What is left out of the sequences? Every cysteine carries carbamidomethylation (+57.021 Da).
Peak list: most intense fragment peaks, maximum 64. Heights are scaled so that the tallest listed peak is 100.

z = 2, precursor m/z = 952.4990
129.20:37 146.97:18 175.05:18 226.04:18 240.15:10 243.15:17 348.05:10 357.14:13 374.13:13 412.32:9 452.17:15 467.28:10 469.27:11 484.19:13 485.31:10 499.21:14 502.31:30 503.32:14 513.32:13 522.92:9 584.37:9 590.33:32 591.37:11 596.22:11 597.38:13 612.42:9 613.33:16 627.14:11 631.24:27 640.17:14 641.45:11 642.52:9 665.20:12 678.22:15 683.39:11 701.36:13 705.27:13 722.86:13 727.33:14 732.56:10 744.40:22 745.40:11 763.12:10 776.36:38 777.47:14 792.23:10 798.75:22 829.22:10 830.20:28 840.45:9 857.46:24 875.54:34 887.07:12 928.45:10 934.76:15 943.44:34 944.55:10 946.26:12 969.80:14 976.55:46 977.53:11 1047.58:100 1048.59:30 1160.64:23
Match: MNKQELIATVADSSGLAR
Match confidence: 99%
Modified residues: none; Chemical formula: C79H138N24O28S; Calculated mass: 1902.9833 Da; Explained intensity: 59%; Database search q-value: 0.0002; Observed mass: 1902.983 Da
Peak annotations:
129.20 37 none
146.97 18 none
175.05 18 y(1)
226.04 18 none
240.15 10 none
243.15 17 none
348.05 10 none
357.14 13 b(3)-NH3
374.13 13 b(3)
412.32 9 none
452.17 15 none
467.28 10 none
469.27 11 none
484.19 13 b(4)-H2O
485.31 10 none
499.21 14 none
502.31 30 b(4)
503.32 14 y(5)
513.32 13 none
522.92 9 none
584.37 9 none
590.33 32 y(6)
591.37 11 y(6) isotope
596.22 11 none
597.38 13 none
612.42 9 none
613.33 16 b(5)-H2O
627.14 11 none
631.24 27 b(5)
640.17 14 none
641.45 11 none
642.52 9 none
665.20 12 none
678.22 15 none
683.39 11 none
701.36 13 none
705.27 13 y(7)
722.86 13 none
727.33 14 b(6)-NH3
732.56 10 none
744.40 22 b(6)
745.40 11 b(6) isotope
763.12 10 none
776.36 38 y(8)
777.47 14 y(8) isotope
792.23 10 none
798.75 22 none
829.22 10 none
830.20 28 y(16) 2+ or b(16) 2+
840.45 9 b(7)-NH3
857.46 24 b(7)
875.54 34 y(9)
887.07 12 y(17) 2+
928.45 10 b(8)
934.76 15 none
943.44 34 prec-H2O 2+
944.55 10 none
946.26 12 none
969.80 14 none
976.55 46 y(10)
977.53 11 y(10) isotope
1047.58 100 y(11)
1048.59 30 y(11) isotope
1160.64 23 y(12)

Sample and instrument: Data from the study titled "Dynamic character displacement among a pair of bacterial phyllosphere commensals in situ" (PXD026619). Species in the dataset: Rhizobium sp. Leaf68 and Sphingomonas sp. Leaf257. The proteins were cleaved with trypsin. MS2 spectra: HCD, acquired on Orbitrap Fusion. Low-resolution MS/MS; allow 0.5 m/z on fragment masses.